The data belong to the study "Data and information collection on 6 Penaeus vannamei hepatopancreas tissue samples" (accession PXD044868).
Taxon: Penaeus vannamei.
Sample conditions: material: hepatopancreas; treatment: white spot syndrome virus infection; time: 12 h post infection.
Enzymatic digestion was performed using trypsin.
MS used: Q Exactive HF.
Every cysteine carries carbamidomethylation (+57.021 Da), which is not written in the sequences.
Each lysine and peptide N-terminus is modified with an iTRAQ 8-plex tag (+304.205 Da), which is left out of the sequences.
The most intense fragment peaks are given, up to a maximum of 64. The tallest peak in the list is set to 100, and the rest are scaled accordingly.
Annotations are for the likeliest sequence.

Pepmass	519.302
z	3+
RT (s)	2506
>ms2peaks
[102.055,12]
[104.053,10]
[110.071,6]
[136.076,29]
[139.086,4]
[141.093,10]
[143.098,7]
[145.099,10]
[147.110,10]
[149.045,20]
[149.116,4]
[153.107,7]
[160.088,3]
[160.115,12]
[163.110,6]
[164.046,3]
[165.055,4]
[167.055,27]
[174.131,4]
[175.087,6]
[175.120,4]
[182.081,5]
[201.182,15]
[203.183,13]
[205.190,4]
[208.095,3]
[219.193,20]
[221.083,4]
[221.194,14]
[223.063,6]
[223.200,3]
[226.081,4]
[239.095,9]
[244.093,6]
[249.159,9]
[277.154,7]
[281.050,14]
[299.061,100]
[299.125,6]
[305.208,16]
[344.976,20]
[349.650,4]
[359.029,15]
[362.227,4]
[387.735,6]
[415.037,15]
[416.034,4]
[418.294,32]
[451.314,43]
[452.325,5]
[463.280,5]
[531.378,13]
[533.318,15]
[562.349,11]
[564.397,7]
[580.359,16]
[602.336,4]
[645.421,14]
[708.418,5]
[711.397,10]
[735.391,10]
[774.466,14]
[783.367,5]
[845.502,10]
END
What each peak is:
  451.314 y1
  418.294 b1
  580.359 y2
  774.466 b4
  645.421 b3
  531.378 b2
  102.055 imm E
  562.349 y2-18
  104.053 imm M
  711.397 y3
  845.502 b5
Candidate peptides:
1) LLNEAMEK (0.99)
Mods: only the fixed ones
Molecular formula: C54[13C]14H118N16[15N]2O20S
Matched intensity: 25%
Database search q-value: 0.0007
Protein match: Putative glyoxalase domain-containing protein 4 (C7M84_013300, A0A423SW97)